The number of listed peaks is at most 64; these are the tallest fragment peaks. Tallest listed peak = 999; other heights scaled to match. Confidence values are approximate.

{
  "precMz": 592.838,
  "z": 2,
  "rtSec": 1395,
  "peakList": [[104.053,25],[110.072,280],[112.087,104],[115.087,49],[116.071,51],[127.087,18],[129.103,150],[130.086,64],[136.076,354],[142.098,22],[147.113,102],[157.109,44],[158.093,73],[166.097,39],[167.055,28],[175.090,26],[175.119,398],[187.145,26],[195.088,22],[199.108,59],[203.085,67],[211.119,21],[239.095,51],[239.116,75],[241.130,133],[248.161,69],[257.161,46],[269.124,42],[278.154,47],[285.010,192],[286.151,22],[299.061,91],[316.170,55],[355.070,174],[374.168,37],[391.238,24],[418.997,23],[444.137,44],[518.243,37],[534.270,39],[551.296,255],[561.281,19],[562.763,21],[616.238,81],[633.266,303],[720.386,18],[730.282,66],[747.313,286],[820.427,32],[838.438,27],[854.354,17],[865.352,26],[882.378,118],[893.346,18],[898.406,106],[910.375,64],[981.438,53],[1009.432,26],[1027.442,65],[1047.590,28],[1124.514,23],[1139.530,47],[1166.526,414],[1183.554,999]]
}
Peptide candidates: {"HTLITSNAVTK": 0.90}
Chemical formula: C51H89N15O17
Calculated mass: 1183.6561 Da
Explained intensity: 14%
Protein match: Methyl-accepting chemotaxis protein (HMPREF9195_00046, A0AA87NS63)
Neutral mass: 1183.661 Da
Stretches of unproven order: T5-A8
Annotation: immonium H (110.072) | y1-H2O+ (129.103) | y1+ (147.113) | b2+ (239.116) | y2+ (248.161) | y1-NH3+ (130.086) | b8-H2O+ (820.427) | y10+ (1047.590) | b8+ (838.438) | a2+ (211.119) | y7+ (720.386)
Likely co-fragmented peptide: RETMDNYVR (2+), giving y1+ (175.119) | b2+ (286.151) | y4+ (551.296) | b5+ (633.266) | b6+ (747.313) | y7+ (898.406) | b7+ (910.375)

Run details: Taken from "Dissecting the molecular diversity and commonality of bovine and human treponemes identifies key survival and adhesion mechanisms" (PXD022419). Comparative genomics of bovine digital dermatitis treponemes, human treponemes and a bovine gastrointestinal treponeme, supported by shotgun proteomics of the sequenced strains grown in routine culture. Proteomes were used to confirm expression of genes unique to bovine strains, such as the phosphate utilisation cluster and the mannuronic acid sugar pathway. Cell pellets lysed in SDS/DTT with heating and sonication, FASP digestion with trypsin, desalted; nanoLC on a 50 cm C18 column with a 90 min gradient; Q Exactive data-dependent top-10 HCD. Protease for the digest: trypsin. The instrument was Q Exactive.